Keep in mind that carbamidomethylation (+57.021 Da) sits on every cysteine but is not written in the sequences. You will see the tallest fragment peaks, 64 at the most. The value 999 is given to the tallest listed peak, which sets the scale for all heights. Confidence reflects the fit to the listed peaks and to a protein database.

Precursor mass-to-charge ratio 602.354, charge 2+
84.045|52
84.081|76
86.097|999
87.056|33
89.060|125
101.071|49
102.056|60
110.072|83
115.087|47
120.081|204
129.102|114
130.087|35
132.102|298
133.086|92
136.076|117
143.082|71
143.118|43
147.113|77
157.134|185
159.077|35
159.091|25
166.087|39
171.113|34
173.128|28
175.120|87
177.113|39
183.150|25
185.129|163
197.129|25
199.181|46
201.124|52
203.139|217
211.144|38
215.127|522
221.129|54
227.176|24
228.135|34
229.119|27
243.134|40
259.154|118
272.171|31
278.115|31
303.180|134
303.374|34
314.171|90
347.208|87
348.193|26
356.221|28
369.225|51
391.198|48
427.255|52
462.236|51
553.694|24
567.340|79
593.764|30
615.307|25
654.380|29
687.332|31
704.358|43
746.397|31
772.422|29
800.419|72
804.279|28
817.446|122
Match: ALELLNYLAAL
Confidence: 99%
PTMs: none; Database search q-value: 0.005; From protein: ATP-dependent RNA helicase DHX15 (DHX15, O43143); Location: 539-549
Identified fragments: 84.045: immonium E-18, 86.097: immonium L/I, 87.056: immonium N, 102.056: immonium E, 115.087: AA-28 internal, 132.102: y1, 136.076: immonium Y, 143.082: AA internal, 157.134: a2, 185.129: b2, 199.181: LL-28 internal, 203.139: y2, 227.176: LL internal, 228.135: LN internal, 243.134: LE internal, 278.115: NY internal, 314.171: b3, 348.193: YLA internal, 356.221: LEL internal, 391.198: LNY internal, 427.255: b4, 462.236: NYLA internal, 654.380: b6, 800.419: b7-17, 817.446: b7

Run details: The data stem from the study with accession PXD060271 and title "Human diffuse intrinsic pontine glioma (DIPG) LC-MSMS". The origin of the sample is Homo sapiens. The sample: material: cells; extract: anti-Flag immunoprecipitation. The digest was prepared with trypsin. MS instrument: Q Exactive HF | fragmentation: HCD.